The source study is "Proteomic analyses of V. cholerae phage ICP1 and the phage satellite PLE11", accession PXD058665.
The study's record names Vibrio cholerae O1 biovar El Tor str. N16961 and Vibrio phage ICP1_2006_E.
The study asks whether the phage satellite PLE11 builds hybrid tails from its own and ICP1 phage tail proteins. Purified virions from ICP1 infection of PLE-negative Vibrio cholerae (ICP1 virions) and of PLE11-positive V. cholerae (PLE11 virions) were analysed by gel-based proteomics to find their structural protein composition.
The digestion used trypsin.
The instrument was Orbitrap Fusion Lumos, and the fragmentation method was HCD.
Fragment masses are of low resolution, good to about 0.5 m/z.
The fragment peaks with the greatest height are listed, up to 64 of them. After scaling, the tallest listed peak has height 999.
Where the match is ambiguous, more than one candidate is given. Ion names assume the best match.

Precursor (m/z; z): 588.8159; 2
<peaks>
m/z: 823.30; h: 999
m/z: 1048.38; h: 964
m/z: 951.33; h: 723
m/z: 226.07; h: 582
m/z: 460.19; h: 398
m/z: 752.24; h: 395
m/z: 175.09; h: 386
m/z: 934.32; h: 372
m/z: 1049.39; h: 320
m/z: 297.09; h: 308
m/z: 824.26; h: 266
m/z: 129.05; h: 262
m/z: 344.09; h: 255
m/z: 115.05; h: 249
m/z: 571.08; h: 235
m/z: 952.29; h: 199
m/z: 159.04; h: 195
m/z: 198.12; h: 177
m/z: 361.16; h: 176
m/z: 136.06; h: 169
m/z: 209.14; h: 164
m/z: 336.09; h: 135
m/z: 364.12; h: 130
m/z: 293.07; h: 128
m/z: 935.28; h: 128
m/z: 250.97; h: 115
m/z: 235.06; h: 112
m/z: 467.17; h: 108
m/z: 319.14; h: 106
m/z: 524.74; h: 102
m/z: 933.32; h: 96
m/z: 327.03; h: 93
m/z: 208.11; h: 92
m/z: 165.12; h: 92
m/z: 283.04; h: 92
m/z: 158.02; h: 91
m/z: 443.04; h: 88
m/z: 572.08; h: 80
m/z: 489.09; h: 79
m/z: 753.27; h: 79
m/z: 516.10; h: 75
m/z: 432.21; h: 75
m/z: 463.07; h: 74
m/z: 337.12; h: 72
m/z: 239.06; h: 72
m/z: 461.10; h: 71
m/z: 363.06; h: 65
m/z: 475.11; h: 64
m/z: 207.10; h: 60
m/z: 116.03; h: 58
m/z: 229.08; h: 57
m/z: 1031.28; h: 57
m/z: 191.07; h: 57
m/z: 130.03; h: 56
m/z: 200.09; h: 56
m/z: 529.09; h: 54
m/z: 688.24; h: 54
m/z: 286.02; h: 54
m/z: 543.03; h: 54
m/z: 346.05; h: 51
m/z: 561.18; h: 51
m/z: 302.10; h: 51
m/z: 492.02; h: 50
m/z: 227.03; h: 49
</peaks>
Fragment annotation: {"Imm-Y": 136.06, "y1-NH3": 158.02, "Imm-W": 159.04, "y1": 175.09, "a2": 198.12, "b2-H2O": 208.11, "b2-NH3": 209.14, "b2": 226.07, "b3-H2O": 336.09, "y2-NH3": 344.09, "y2": 361.16, "y3": 460.19, "y3+i": 461.10, "y7-H2O^2": 467.17, "y8^2": 524.74, "y5": 752.24, "y5+i": 753.27, "y6": 823.30, "y6+i": 824.26, "y7-H2O": 933.32, "y7-NH3": 934.32, "y7-NH3+i": 935.28, "y7": 951.33, "y7+i": 952.29, "y8": 1048.38, "y8+i": 1049.39}
Best match: KPQAYEVWR, almost certain
Modifications: none; Share of listed intensity explained: 68%; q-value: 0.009; Neutral mass: 1175.617 Da; Residues whose order the peaks leave open: Y5-E6